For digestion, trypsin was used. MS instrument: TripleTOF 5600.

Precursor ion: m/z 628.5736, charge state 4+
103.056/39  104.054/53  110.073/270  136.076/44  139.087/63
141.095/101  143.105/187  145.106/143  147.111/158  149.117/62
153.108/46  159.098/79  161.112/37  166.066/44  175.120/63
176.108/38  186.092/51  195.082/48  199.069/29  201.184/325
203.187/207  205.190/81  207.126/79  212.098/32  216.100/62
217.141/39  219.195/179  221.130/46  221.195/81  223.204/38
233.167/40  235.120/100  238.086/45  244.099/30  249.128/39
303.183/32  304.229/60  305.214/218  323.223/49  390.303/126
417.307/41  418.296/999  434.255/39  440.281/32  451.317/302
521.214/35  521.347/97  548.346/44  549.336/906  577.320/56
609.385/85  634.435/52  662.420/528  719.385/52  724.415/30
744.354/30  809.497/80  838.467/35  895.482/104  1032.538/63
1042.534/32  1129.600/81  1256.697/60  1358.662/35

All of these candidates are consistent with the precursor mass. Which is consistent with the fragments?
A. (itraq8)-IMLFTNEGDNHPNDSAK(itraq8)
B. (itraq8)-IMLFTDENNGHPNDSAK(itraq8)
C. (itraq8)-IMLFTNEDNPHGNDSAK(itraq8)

C
Looking at matched b and y ions, we get 10 for A, 9 for B and 13 for C.

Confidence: confident
Fragment ions: 418.296 (b1), 549.336 (b2), 662.420 (b3), 451.317 (y1), 110.073 (imm H), 305.214 (cleaved tag), 390.303 (a1), 895.482 (y6), 235.120 (int PH), 521.347 (a2), 609.385 (y3), 1129.600 (y8), 809.497 (b4), 207.126 (int PH-CO), 1032.538 (y7), 104.054 (imm M), 634.435 (a3), 1358.662 (y10), 838.467 (y5), 521.214 (int PHGND), 744.354 (y11 2+), 724.415 (y4)